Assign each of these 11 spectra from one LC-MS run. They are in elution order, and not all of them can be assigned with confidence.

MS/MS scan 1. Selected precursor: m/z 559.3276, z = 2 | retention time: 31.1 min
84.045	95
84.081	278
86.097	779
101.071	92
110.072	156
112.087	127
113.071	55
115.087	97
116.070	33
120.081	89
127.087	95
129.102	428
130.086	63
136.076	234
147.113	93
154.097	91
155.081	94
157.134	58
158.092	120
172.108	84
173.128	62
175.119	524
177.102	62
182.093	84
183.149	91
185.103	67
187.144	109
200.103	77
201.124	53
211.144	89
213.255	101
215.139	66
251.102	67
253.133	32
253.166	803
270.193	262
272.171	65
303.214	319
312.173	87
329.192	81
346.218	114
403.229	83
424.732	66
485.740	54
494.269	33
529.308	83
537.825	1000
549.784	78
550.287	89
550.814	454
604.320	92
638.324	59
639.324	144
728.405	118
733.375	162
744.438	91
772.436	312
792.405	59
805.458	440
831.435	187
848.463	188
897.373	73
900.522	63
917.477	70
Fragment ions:
imm. E-18 84.045
imm. L/I 86.097
imm. R-17 112.087
imm. Y 136.076
y1-17 158.092
y1 175.119
PL-28 internal 183.149
PL internal 211.144
b2-17 253.166
b2 270.193
y2-17 329.192
y2 346.218
y6(2+) 424.732
y7-17(2+) 494.269
precursor-17(2+) 550.814
y4 638.324
a6 744.438
b6 772.436
y6-17 831.435
y6 848.463
Putative peptide: LRPLYEK[Carbamyl]R
Conf.: 0.90
Bond coverage: 4 of 7; From protein: 40S ribosomal protein S6 (DPMN_110450, A0A9D4KD07)

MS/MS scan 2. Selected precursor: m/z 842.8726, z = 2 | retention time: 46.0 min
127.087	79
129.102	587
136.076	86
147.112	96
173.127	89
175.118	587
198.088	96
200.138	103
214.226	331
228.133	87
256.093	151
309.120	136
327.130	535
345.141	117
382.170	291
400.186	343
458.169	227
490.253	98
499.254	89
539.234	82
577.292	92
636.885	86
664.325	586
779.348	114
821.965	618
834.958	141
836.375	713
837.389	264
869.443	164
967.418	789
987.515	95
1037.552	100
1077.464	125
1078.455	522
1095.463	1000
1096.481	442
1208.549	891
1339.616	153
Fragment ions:
y1 175.118
b3-18 256.093
b4-18 327.130
b4 345.141
b5-18 458.169
y4 490.253
y10-18(2+) 539.234
y5 577.292
y6 664.325
y7 779.348
y8 836.375
y9 967.418
y10-18 1077.464
y10-17 1078.455
y10 1095.463
y11 1208.549
y12 1339.616
Putative peptide: EGSAMIQMGDSSSVER picked at isotope +1
Conf.: 0.99
Bond coverage: 10 of 15; From protein: RRM domain-containing protein (DPMN_095701, A0A9D4L8E1)

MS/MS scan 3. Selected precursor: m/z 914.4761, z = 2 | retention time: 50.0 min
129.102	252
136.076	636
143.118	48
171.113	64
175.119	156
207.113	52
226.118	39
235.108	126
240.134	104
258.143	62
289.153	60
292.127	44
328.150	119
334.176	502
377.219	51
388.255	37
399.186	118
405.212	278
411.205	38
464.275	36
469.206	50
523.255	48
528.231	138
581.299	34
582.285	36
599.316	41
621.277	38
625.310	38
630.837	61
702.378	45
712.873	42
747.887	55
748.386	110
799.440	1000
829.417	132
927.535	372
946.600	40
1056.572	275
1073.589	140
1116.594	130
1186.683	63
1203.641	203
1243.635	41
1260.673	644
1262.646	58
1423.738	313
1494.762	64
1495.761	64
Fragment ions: none made
Putative peptide: unassigned

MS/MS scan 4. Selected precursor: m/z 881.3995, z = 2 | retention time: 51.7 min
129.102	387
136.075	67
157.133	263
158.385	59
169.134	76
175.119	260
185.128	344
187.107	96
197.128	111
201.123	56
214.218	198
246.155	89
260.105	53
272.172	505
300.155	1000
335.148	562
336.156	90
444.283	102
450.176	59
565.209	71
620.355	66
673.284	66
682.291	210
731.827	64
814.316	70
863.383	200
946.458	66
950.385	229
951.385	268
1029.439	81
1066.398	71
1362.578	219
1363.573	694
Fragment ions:
a2 157.133
VP-28 internal 169.134
y1 175.119
b2 185.128
VP internal 197.128
VT internal 201.123
b3 300.155
y2 335.148
y3 450.176
y4 565.209
y11-17(2+) 673.284
y7 950.385
y7+i 951.385
y11 1362.578
y11+i 1363.573
Putative peptide: ALDVPVTDHTFDDC[Carbamidomethyl]R picked at isotope +1
Conf.: 0.99
Bond coverage: 8 of 14; From protein: EF-hand domain-containing protein (DPMN_179722, A0A9D4IML2)

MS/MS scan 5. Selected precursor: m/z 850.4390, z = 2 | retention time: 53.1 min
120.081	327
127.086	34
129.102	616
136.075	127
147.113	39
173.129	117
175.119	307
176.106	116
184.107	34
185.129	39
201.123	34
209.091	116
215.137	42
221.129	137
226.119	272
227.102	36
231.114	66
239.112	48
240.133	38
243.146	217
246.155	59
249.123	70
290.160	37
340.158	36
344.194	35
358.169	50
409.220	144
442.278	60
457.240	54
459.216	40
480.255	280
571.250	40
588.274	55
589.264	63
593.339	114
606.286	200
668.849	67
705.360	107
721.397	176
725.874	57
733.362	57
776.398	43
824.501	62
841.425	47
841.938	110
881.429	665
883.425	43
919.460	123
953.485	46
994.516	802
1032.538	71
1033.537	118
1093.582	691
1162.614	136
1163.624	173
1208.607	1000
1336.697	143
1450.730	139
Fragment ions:
imm. F 120.081
imm. Y 136.075
y1 175.119
IA internal 185.129
a2 221.129
b2-18 231.114
NK internal 243.146
y2 246.155
b2 249.123
TNK internal 344.194
NKD internal 358.169
y3 409.220
NKDV internal 457.240
TNKD internal 459.216
y4 480.255
b5-18 588.274
b5-17 589.264
y5 593.339
b5 606.286
y11(2+) 668.849
b6 705.360
y6 721.397
y12(2+) 725.874
y13(2+) 776.398
precursor-17(2+) 841.425
y7 881.429
y8 994.516
y9 1093.582
y10 1208.607
y11 1336.697
y12 1450.730
Putative peptide: FTNKDVIC[Carbamidomethyl]QIAYAR picked at isotope +1
Conf.: 0.99
Bond coverage: 13 of 13; From protein: Large ribosomal subunit protein uL18 (DPMN_151457, A0A9D4J6Z2)

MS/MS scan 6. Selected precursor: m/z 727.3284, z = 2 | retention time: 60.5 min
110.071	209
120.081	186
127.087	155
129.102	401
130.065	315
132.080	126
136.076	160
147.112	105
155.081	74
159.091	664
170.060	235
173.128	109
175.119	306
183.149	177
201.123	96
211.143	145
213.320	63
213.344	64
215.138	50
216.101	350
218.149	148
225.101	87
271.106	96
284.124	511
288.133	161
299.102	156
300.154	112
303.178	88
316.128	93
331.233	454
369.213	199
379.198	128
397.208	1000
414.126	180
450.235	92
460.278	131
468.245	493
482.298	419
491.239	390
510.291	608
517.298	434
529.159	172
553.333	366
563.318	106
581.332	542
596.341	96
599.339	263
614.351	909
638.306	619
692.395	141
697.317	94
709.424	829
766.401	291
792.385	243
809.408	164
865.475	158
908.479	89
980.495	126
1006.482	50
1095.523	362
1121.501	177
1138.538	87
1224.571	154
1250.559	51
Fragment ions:
imm. F 120.081
imm. W 159.091
y1 175.119
a2 288.133
y2 303.178
b2 316.128
y4 491.239
y5 638.306
y6-17 792.385
y6 809.408
y7 908.479
y8-17 1006.482
y9-17 1121.501
y9 1138.538
y10-17 1250.559
Putative peptide: WEDDVK[Carbamyl]FGMQR
Conf.: 0.85
Bond coverage: 7 of 10; From protein: Lipoxygenase domain-containing protein (DPMN_013206, A0A9D4S276)

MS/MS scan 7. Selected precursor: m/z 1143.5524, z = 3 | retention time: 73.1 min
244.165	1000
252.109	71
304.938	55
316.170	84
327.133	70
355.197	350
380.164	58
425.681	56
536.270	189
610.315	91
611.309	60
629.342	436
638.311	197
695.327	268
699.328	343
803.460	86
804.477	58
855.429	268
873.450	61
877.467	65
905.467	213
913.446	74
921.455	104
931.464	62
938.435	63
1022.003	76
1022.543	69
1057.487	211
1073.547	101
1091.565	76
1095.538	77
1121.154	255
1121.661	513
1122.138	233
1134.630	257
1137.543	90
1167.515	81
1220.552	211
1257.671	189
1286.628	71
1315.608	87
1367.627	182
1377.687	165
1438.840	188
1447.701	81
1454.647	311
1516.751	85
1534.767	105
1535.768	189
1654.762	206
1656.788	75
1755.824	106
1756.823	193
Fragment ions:
y2 244.165
NH internal 252.109
b3 316.170
YY internal 327.133
y3-18 355.197
y4 536.270
a6 610.315
b6 638.311
b7 695.327
y5 699.328
y7 855.429
a9 877.467
b9 905.467
b19-18(2+) 921.455
y16-17(2+) 938.435
b21-17(2+) 1022.003
y9 1057.487
b11-18 1073.547
b11 1091.565
b22-17(2+) 1095.538
y10 1220.552
b25(2+) 1286.628
y11 1367.627
y12 1454.647
b16-18 1516.751
b16 1534.767
b16+i 1535.768
y14 1654.762
y15 1755.824
y15+i 1756.823
Putative peptide: MAIANHGPISVGIDASHTSLSFYSDGVYYEPK picked at isotope +2
Conf.: 0.99
Bond coverage: 16 of 31; From protein: Counting factor associated protein D (DPMN_137614, A0A9D4JHU1)

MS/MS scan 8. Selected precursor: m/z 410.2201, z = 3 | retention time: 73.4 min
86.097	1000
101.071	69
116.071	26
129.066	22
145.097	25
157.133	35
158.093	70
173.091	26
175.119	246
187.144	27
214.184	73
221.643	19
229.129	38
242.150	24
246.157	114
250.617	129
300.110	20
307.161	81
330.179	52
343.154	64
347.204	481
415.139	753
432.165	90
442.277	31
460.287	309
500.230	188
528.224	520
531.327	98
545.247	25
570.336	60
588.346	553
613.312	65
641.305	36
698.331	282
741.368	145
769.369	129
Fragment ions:
imm. L/I 86.097
GA-28 internal 101.071
GA internal 129.066
TA-28 internal 145.097
y1-17 158.093
TA internal 173.091
y1 175.119
y4-18(2+) 221.643
y2-17 229.129
IGA internal 242.150
y2 246.157
b2 300.110
y3-17 330.179
y3 347.204
b3 415.139
y4-18 442.277
y4 460.287
a4 500.230
b4 528.224
y5 531.327
y6-18 570.336
y6 588.346
a5 613.312
b5 641.305
b6 698.331
a7 741.368
b7 769.369
Putative peptide: C[Pyro-carbamidomethyl]RDIIGALTAR
Conf.: 0.75

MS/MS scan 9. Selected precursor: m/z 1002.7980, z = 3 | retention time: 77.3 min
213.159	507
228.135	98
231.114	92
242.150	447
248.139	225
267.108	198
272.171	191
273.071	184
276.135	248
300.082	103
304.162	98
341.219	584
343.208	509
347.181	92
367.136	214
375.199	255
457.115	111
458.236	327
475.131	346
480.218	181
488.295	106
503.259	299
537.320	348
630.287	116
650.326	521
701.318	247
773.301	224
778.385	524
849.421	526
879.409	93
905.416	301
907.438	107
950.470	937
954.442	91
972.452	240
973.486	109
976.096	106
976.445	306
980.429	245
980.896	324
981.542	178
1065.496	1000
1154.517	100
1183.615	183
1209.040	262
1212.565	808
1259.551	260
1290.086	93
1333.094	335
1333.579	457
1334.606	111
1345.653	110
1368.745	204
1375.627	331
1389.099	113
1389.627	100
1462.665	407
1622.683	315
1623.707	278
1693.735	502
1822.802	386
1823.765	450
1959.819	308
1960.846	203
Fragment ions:
b2 213.159
LQ internal 242.150
QF-28 internal 248.139
HE internal 267.108
QF internal 276.135
y2 304.162
b3 341.219
y3 375.199
y4 503.259
y5 650.326
y6 778.385
y7 849.421
y8 950.470
y16(2+) 980.429
y9 1065.496
b11 1183.615
y21(2+) 1209.040
y10 1212.565
y22(2+) 1259.551
y23(2+) 1333.094
y11 1375.627
y12 1462.665
y13 1622.683
y14 1693.735
y16 1959.819
Putative peptide: VLQFTGESALHEAC[Carbamidomethyl]SYFDTAQFQAER picked at isotope +1
Conf.: 0.99
Bond coverage: 19 of 25; From protein: Band 7 domain-containing protein (DPMN_143066, A0A9D4JLC7)

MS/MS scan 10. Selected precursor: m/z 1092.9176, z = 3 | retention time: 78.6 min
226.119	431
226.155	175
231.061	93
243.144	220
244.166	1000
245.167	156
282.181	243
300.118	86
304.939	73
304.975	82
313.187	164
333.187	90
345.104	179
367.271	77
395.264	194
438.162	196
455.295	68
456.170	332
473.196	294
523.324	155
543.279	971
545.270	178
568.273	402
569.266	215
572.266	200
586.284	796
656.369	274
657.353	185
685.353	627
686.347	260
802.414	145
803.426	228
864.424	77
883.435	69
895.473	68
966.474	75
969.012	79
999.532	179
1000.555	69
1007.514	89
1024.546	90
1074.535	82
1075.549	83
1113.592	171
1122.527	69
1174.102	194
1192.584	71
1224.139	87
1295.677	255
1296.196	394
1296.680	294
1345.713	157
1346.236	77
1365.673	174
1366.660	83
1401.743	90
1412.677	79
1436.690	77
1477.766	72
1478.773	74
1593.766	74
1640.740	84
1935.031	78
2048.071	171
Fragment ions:
y2-18 226.155
b2 231.061
NK internal 243.144
y2 244.166
y2+i 245.167
PIA internal 282.181
PSD internal 300.118
AIQ internal 313.187
b3 345.104
PIAI internal 395.264
NKIV internal 455.295
b4-17 456.170
b4 473.196
PIAIQ internal 523.324
y5 543.279
b5-18 568.273
b5-17 569.266
b5 586.284
y6 656.369
a6 657.353
b6 685.353
y7 803.426
b8 895.473
y9 999.532
y10 1113.592
y23(2+) 1295.677
y12 1365.673
y25(2+) 1401.743
y13 1436.690
Putative peptide: N[Deamidated]DNKIVPIAIQLFQDKAHDNPVFLPSDPK picked at isotope +2
Conf.: 0.85
Bond coverage: 14 of 28

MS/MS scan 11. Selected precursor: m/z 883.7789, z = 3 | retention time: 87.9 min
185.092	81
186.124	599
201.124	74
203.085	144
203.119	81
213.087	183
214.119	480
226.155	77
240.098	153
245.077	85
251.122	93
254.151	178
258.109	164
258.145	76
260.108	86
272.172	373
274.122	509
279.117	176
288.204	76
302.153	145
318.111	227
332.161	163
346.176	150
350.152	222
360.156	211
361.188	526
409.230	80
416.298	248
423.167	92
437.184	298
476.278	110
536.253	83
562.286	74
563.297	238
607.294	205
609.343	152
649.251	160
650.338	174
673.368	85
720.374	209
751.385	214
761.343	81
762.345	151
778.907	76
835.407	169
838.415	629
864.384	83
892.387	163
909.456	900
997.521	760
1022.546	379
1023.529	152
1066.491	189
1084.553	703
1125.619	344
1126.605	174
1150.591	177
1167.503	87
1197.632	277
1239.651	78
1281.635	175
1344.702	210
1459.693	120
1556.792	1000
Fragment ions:
a2 186.124
b2 214.119
y2 272.172
MAV internal 302.153
AMD internal 318.111
FMA internal 350.152
MDL internal 360.156
b3 361.188
y3 409.230
y5 609.343
y6-17 720.374
y13(2+) 778.907
y8 997.521
y9 1084.553
y10 1197.632
y11 1344.702
y13 1556.792
Putative peptide: NVFMAVAMDLPDFLSPYQSIHPR picked at isotope +1
Conf.: 0.90
Bond coverage: 10 of 22; From protein: Sialate O-acetylesterase domain-containing protein (DPMN_009845, A0A9D4N0D6)

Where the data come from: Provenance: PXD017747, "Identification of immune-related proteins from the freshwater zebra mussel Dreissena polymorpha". This sample is of Dreissena polymorpha origin. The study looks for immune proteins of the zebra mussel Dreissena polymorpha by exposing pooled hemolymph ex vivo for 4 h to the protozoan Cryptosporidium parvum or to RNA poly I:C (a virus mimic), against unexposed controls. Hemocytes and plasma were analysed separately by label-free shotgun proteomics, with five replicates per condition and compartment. The proteins underwent trypsin digestion. Measured on Q Exactive HF.